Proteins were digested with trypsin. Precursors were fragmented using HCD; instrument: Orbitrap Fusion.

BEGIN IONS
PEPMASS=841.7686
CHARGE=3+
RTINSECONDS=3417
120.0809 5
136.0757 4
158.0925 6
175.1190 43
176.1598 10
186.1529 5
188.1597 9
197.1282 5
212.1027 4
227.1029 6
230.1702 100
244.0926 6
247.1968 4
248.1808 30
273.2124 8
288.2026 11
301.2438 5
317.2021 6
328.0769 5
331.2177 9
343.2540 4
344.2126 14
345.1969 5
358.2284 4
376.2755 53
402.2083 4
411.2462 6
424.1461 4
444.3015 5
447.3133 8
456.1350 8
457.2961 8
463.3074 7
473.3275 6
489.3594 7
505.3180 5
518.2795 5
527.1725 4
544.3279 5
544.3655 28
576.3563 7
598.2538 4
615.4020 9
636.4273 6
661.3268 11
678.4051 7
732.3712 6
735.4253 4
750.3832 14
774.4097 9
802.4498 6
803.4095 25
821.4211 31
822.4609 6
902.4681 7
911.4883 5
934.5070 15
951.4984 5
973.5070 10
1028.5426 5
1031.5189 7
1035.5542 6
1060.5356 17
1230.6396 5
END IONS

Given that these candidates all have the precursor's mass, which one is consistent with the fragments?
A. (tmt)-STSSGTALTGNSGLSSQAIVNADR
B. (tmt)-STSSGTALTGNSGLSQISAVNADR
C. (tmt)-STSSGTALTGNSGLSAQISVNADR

Option C.

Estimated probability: 99%
Fragment assignments: whole tag at 230.1702 | y1 at 175.1190 | b7 at 821.4211 | b7-H2O at 803.4095 | y10 at 1060.5356 | b8 at 934.5070 | b6 at 750.3832 | y6 at 661.3268 | y9 at 973.5070 | y7 at 774.4097 | y8 at 902.4681 | b6-H2O at 732.3712 | b9 at 1035.5542 | b1 at 317.2021 | y1-NH3 at 158.0925 | y12 at 1230.6396